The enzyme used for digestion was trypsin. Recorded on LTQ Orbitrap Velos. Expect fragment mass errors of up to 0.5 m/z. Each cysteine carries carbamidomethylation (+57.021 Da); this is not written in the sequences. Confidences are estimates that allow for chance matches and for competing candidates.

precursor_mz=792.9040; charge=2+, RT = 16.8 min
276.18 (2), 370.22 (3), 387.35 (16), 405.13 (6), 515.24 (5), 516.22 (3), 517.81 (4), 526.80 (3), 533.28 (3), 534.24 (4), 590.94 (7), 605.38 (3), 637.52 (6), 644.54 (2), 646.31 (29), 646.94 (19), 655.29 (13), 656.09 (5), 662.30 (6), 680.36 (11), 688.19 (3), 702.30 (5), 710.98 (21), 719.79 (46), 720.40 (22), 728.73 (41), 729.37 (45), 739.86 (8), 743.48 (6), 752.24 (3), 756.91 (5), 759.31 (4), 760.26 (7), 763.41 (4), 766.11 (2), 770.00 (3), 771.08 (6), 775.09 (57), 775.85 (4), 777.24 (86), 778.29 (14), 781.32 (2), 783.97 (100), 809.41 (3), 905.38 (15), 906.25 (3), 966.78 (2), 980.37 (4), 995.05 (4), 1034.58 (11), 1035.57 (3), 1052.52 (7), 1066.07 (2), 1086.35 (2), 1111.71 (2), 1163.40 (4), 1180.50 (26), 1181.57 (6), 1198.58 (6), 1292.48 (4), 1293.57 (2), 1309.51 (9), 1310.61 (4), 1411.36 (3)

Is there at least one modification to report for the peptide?
Negative.

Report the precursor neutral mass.
1583.793 Da, from (m/z − 1.00728) × 2.

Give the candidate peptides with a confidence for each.
RTEFAGDKFKEEK
Assignment confidence: secure

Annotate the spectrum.
p-H2O++ = 783.97, b7+ = 777.24, b12++ = 719.79, b11-H2O++ = 646.31, b10+ = 1180.50, b12-H2O++ = 710.98, b3+ = 387.35, b8+ = 905.38, b7+ isotope = 778.29, b11++ or y11-H2O++ = 655.29, y5+ = 680.36, b9-H2O+ or y9-NH3+ = 1034.58, b11+ or y11-H2O+ = 1309.51, b7-NH3+ = 760.26, b9+ = 1052.52, y10+ = 1198.58, y3+ = 405.13, y4-H2O+ = 515.24, b7-H2O+ = 759.31, b11-NH3+ = 1292.48, b10-NH3+ = 1163.40, b4+ = 534.24, y8+ = 980.37, y4+ = 533.28, b3-NH3+ = 370.22, b8+ isotope = 906.25, b5+ = 605.38, b11-NH3+ isotope = 1293.57, y2+ = 276.18

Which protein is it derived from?
Mitochondrial import inner membrane translocase subunit TIM44 (TIMM44, O43615), residues 210 to 222.

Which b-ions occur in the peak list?
b3, b4, b5, b7, b8, b9, b10 and b12.

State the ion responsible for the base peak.
That peak, m/z 783.97, is p-H2O++: the whole peptide after loss of water.